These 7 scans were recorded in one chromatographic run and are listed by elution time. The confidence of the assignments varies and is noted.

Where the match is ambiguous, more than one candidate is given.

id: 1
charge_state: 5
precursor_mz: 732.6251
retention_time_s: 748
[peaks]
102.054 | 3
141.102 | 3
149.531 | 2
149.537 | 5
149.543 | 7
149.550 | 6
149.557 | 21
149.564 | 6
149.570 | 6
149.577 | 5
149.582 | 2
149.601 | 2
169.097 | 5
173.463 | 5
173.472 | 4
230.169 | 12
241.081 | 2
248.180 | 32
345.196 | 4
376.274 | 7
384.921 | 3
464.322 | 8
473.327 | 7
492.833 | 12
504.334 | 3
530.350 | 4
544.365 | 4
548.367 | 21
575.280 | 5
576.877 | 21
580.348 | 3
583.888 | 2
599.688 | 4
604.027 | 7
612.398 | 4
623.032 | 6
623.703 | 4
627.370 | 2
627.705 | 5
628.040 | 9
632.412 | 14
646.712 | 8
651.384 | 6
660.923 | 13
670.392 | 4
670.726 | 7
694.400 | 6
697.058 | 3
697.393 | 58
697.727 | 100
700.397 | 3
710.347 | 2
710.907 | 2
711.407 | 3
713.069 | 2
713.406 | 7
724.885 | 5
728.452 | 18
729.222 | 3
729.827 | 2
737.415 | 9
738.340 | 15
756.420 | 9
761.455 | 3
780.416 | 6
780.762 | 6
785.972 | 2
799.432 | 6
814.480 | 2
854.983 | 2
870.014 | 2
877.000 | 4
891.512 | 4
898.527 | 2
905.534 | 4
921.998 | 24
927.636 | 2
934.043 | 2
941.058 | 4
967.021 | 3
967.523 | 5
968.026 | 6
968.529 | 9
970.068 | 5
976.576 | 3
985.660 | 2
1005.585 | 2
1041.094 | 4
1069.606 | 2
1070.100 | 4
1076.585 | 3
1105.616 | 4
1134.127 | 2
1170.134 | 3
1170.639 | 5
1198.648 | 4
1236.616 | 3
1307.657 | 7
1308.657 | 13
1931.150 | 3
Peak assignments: 102.05 E immonium, 230.17 intact tag, 376.27 y1, 464.32 y4^2, 473.33 y2, 548.37 y6^2, 580.35 b10^3, 583.89 y7^2, 604.03 b11^3, 627.37 y21^5, 627.71 b12^3, 628.04 b12^3 13C, 632.41 y8^2, 651.38 b13^3, 697.06 y16^3, 713.41 b14^3, 729.22 parent-NH3^5, 756.42 b15^3, 761.46 y10^2, 785.97 b8^2, 799.43 b16^3, 870.01 b10^2, 905.53 b11^2, 927.64 y4, 941.06 b12^2, 976.58 b13^2, 1069.61 b14^2, 1070.10 b14^2 13C, 1134.13 b15^2, 1198.65 b16^2
Putative peptide: [TMT6plex]-EAPK[TMT6plex]K[TMT6plex]EEAPAAAAE[Carbamidomethyl]EEPAPAPK[TMT6plex]PK[TMT6plex]
Probability correct: 0.35
Competing matches: [TMT6plex]-EAPK[TMT6plex]K[TMT6plex]EEAPAAAAEEE[Carbamidomethyl]PAPAPK[TMT6plex]PK[TMT6plex] (prob. 0.20); [TMT6plex]-EAPK[TMT6plex]K[TMT6plex]EEAPAAAAEE[Carbamidomethyl]EPAPAPK[TMT6plex]PK[TMT6plex] (prob. 0.15)

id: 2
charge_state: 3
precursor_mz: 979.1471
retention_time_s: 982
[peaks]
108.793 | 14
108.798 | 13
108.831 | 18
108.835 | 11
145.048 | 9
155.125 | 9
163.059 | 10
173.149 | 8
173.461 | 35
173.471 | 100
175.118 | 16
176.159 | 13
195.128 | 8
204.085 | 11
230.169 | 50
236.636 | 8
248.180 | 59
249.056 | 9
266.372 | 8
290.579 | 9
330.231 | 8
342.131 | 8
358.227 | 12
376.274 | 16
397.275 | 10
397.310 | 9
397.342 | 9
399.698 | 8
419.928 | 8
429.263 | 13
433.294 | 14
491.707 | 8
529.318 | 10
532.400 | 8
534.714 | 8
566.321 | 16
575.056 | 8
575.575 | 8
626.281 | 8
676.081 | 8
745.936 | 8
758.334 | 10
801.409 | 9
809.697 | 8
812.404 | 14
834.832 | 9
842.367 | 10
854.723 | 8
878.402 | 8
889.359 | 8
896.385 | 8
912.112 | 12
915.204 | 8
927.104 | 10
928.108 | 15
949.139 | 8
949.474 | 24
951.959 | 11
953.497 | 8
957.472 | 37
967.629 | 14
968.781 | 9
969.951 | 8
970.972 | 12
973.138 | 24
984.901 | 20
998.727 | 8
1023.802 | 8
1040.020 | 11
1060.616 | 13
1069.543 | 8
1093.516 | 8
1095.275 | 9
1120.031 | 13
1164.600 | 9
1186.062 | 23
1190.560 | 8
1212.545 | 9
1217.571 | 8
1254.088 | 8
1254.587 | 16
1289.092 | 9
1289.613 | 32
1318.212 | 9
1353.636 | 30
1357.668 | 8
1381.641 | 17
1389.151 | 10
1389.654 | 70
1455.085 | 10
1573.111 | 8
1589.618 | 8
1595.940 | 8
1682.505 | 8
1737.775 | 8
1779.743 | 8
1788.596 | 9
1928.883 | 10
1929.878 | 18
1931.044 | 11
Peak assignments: 230.17 intact tag, 330.23 a1, 358.23 b1, 376.27 y1, 429.26 b2, 566.32 b3, 812.40 y9^2, 967.63 y4, 973.14 parent-H2O^3, 984.90 b14^2, 1040.02 y13^2, 1069.54 b7, 1120.03 y14^2, 1254.09 y16^2, 1254.59 y16^2 13C, 1289.61 y17^2, 1381.64 b10-H2O
Putative peptide: [TMT6plex]-QAHMC[Carbamidomethyl]VLNESC[Carbamidomethyl]EEEAYK[TMT6plex]K[TMT6plex] with a sodium ion in place of a proton (+21.982 Da); the site is not settled
Probability correct: 0.90
Competing matches: none close

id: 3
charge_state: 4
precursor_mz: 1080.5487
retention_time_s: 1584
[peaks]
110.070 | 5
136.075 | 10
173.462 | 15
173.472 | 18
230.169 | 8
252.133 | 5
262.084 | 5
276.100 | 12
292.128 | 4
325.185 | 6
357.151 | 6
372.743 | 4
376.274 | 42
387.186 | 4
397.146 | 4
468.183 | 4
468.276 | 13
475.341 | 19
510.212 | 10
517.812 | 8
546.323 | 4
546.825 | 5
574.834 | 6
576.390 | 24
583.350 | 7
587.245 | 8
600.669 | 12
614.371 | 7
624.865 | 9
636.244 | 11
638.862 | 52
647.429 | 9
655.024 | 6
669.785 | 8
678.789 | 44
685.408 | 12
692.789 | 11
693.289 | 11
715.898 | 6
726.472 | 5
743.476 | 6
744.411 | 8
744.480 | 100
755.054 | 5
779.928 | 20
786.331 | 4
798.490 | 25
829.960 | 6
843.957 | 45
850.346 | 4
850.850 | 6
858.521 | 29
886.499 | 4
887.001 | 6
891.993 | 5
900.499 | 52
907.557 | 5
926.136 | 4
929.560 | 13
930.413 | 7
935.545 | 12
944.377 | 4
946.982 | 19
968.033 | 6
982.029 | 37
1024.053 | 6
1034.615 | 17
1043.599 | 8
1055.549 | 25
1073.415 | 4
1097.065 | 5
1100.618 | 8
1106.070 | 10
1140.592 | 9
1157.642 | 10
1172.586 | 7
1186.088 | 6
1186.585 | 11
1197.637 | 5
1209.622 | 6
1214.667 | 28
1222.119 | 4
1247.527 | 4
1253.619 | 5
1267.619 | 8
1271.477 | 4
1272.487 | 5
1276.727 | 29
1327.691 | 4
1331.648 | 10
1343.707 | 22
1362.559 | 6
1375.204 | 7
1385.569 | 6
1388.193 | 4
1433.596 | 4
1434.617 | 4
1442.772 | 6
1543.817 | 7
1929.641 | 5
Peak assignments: 110.07 H immonium, 136.08 Y immonium, 230.17 intact tag, 262.08 int TC[Carbamidomethyl], 292.13 int YQ, 357.15 int GNAN, 372.74 y5^2, 376.27 y1, 387.19 int TVEG, 468.28 b7^2, 475.34 y2, 517.81 b8^2, 546.32 b9^2, 546.83 b9^2 13C, 574.83 b10^2, 576.39 y3, 614.37 b4, 638.86 b11^2, 647.43 y4, 685.41 b5, 715.90 b13^2, 726.47 y5-H2O, 744.41 b14^2, 744.48 y5, 779.93 b15^2, 798.49 b6, 843.96 b16^2, 858.52 y6, 891.99 b17-NH3^2, 900.50 b17^2, 907.56 a7, 929.56 y7, 935.55 b7, 982.03 b18^2, 1034.62 b8, 1043.60 y8, 1055.55 b19^2, 1097.07 b20-H2O^2, 1100.62 y9, 1106.07 b20^2, 1157.64 y10, 1186.09 b21^2, 1186.59 b21^2 13C, 1197.64 y11-NH3, 1214.67 y11, 1267.62 b22^2, 1276.73 b11, 1331.65 b23^2, 1343.71 y12, 1388.19 b24^2, 1442.77 y13, 1543.82 y14
Putative peptide: [TMT6plex]-AEAIALHVGGQPGGAQLYM[Oxidation]TC[Carbamidomethyl]YQLTVEGGGNANPATVK[TMT6plex] isolated at M+1
Probability correct: 0.95
Competing matches: [TMT6plex]-AEAIALHVGGQPGGAQLYM[Oxidation]TC[Carbamidomethyl]YQ[Deamidated]LTVEGGGNANPATVK[TMT6plex] (prob. 0.05)
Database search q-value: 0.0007

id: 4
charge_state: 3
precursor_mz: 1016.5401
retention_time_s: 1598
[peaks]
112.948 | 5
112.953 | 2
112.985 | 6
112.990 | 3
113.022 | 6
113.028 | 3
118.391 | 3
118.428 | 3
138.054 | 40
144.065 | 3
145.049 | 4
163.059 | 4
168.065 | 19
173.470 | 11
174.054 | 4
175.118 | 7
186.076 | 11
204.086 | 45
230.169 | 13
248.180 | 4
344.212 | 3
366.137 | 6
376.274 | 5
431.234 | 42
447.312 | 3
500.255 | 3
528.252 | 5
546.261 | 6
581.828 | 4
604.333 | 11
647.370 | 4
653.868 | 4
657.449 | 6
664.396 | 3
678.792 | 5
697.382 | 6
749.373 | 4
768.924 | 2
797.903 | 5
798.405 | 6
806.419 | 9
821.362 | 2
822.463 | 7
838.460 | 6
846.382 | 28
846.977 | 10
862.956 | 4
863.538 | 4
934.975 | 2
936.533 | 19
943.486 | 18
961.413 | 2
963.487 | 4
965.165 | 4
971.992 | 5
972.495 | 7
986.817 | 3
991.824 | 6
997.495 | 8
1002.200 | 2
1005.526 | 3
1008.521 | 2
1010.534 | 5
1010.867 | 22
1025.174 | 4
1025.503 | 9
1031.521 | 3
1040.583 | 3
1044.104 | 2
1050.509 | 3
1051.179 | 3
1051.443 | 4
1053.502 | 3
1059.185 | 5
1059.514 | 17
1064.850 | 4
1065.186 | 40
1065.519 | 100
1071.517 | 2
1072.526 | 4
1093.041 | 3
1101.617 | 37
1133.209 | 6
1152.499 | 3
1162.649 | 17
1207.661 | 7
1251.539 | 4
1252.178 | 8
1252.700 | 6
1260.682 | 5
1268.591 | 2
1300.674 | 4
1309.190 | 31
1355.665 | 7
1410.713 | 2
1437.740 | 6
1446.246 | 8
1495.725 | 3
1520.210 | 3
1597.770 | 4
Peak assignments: 175.12 y1, 230.17 intact tag, 431.23 y4, 546.26 y5, 581.83 b6^2, 768.92 b9^2, 838.46 b10-NH3^2, 846.38 y7, 846.98 b10^2, 863.54 b3, 934.98 y16-NH3^2, 943.49 y16^2, 961.41 y8, 1010.53 parent-H2O^3, 1010.87 parent-NH3^3, 1044.10 b14^2, 1093.04 y19^2, 1101.62 b15^2, 1162.65 b6, 1300.67 b18-NH3^2, 1309.19 b18^2, 1355.67 y12
Putative peptide: [TMT6plex]-FK[TMT6plex]ESPDNFIRPVVVDWNN[Deamidated]GQAR
Probability correct: 0.90
Competing matches: none close

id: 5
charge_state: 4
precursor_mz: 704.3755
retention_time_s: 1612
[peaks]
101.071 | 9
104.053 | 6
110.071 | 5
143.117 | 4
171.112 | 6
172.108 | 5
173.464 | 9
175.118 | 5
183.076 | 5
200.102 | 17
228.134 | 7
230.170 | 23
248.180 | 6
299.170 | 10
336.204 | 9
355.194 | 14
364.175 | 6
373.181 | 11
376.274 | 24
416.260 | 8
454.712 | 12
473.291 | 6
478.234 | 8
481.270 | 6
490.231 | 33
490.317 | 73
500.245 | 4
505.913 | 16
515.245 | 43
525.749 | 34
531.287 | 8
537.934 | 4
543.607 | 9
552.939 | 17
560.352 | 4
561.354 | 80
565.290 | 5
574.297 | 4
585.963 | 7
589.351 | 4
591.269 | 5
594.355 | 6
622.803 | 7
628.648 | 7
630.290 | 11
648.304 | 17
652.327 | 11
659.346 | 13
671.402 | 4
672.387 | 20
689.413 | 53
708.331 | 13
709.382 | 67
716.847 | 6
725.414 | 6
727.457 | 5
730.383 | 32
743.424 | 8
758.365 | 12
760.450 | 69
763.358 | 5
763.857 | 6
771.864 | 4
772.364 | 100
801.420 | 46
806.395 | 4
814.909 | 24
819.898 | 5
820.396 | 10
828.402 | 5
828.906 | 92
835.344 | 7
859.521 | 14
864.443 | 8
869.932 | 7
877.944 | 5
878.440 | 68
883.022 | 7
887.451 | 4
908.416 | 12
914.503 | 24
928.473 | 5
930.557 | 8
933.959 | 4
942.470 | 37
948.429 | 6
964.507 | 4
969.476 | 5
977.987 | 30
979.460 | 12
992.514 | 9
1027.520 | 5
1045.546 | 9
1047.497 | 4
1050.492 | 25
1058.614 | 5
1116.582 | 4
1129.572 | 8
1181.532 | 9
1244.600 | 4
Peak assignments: 101.07 Q immonium, 110.07 H immonium, 143.12 int AV-CO, 171.11 int AV, 172.11 int QA-CO, 200.10 int QA, 228.13 int VQ, 230.17 intact tag, 299.17 int VQA, 355.19 b4^2, 376.27 y1, 473.29 y2-NH3, 481.27 b2, 490.32 y2, 515.25 b11^3, 552.94 b12^3, 561.35 y3, 565.29 b7^2, 585.96 b13^3, 594.36 b3, 622.80 b8^2, 628.65 b14^3, 652.33 b15^3, 671.40 y4-H2O, 672.39 y4-NH3, 689.41 y4, 708.33 b10^2, 709.38 b4, 743.42 y5-NH3, 760.45 y5, 763.36 b11-H2O^2, 763.86 b11-NH3^2, 772.36 b11^2, 819.90 b12-H2O^2, 820.40 b12-NH3^2, 828.91 b12^2, 859.52 y6, 869.93 b13-NH3^2, 878.44 b13^2, 930.56 y7, 933.96 b14-NH3^2, 942.47 b14^2, 969.48 b15-NH3^2, 977.99 b15^2, 992.51 b6, 1027.52 b16^2, 1058.61 y8, 1129.57 b7, 1244.60 b8
Putative peptide: [TMT6plex]-NHLDPWHN[Deamidated]GNQLVQAVAQANK[TMT6plex] isolated at M+1
Probability correct: 0.90
Competing matches: none close

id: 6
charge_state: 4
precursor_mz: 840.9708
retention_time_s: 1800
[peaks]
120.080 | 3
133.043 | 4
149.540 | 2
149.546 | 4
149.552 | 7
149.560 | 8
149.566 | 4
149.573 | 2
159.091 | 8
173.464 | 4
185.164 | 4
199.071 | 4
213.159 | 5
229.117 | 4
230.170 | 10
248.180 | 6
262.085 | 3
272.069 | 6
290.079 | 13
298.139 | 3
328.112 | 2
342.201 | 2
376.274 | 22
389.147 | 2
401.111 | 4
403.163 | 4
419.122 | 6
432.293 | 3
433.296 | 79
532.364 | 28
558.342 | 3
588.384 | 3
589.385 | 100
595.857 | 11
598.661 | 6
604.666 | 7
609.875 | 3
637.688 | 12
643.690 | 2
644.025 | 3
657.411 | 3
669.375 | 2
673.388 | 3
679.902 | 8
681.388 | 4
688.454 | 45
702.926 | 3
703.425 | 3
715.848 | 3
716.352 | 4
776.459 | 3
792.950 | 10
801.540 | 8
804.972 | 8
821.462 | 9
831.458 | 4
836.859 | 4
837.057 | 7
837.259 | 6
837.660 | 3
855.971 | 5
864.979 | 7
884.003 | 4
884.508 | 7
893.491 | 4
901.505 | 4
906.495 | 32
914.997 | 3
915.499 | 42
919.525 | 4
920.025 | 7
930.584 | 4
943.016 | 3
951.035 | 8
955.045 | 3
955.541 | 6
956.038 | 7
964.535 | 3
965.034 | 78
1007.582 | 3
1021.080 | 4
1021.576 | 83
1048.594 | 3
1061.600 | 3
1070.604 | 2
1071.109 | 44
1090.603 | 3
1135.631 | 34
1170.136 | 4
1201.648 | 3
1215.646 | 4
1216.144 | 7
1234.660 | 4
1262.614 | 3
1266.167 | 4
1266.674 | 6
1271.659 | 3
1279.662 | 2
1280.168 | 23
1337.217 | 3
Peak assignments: 133.04 C(cam) immonium, 185.16 int VL-CO, 213.16 int VL, 229.12 int VE, 230.17 intact tag, 262.09 int EC[Carbamidomethyl]-CO, 272.07 int EC[Carbamidomethyl]-H2O, 290.08 int EC[Carbamidomethyl], 298.14 int APE, 342.20 int LVE, 376.27 y1, 389.15 int VEC[Carbamidomethyl], 401.11 int EC[Carbamidomethyl]E-H2O, 403.16 int C[Carbamidomethyl]EI, 419.12 int EC[Carbamidomethyl]E, 433.30 y2, 532.36 y3, 558.34 b3, 589.39 y4, 595.86 b8^2, 657.41 b4, 679.90 b10^2, 688.45 y5, 792.95 b12^2, 801.54 y6, 821.46 b13^2, 855.97 b14-H2O^2, 864.98 b14^2, 906.50 b15-H2O^2, 915.50 b15^2, 930.58 y7, 965.03 b16^2, 1021.58 b17^2, 1071.11 b18^2, 1090.60 y8, 1135.63 b19^2, 1201.65 y9-H2O, 1215.65 b20^2, 1216.14 b20^2 13C, 1271.66 b21-NH3^2, 1280.17 b21^2
Putative peptide: [TMT6plex]-TLNVTYLRPAPEGSTVLVEC[Carbamidomethyl]EIVGVGK[TMT6plex] isolated at M+1
Probability correct: 0.99
Competing matches: none close
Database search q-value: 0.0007

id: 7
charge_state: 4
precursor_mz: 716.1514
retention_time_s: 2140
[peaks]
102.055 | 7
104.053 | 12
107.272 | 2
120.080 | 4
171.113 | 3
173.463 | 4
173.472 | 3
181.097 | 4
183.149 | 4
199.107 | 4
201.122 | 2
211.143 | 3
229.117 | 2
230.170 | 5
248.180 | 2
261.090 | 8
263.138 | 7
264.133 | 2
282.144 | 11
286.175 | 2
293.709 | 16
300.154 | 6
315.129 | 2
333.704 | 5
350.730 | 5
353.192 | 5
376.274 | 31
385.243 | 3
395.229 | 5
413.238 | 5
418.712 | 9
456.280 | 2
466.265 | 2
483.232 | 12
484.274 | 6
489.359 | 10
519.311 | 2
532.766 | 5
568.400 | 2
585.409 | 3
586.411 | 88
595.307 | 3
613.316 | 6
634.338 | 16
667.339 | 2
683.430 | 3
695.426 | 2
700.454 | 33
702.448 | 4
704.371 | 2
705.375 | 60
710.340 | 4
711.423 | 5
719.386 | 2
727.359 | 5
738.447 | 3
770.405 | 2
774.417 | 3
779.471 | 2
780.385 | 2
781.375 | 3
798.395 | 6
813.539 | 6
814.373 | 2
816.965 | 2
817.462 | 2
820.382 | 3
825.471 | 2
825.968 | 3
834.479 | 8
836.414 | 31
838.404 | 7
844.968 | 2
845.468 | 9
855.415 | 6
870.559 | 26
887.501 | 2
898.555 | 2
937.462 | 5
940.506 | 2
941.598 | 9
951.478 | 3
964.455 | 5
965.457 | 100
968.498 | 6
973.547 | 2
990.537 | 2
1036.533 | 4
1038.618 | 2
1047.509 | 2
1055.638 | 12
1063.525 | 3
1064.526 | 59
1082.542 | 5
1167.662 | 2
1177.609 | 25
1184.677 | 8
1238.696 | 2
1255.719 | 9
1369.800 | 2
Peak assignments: 102.06 E immonium, 104.05 M immonium, 120.08 F immonium, 171.11 int GL, 183.15 int PI-CO, 201.12 int EV-CO, 211.14 int PI, 229.12 int EV, 230.17 intact tag, 261.09 int ME, 286.18 int TLA, 293.71 y3^2, 315.13 int AEN, 350.73 y4^2, 376.27 y1, 489.36 y2, 519.31 b3, 568.40 y3-H2O, 586.41 y3, 634.34 b4, 683.43 y4-NH3, 700.45 y4, 705.38 b5, 813.54 y5, 836.41 b6, 870.56 y6, 937.46 a7, 941.60 y7, 965.46 b7, 1036.53 a8, 1038.62 y8-NH3, 1055.64 y8, 1064.53 b8, 1167.66 y9-NH3, 1177.61 b9, 1184.68 y9, 1238.70 y10-NH3, 1255.72 y10
Putative peptide: [TMT6plex]-AFADAMEVIP[Oxidation]TTLAENAGLNPIK[TMT6plex] isolated at M+1
Probability correct: 0.90
Competing matches: none close

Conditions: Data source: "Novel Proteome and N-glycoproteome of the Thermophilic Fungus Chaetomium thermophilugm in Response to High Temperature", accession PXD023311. The sample was obtained from Thermochaetoides thermophila. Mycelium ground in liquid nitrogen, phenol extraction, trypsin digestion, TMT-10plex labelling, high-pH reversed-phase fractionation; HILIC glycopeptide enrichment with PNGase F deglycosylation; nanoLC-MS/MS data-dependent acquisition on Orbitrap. Sample conditions: strain: CGMCC 3.17990; material: mycelium; medium: CCM medium; time: 3 days growth; temperature: 30, 50 and 55 °C mixed in one TMT set; fraction: 11. Digest: trypsin. Acquisition: HCD on Q Exactive Plus.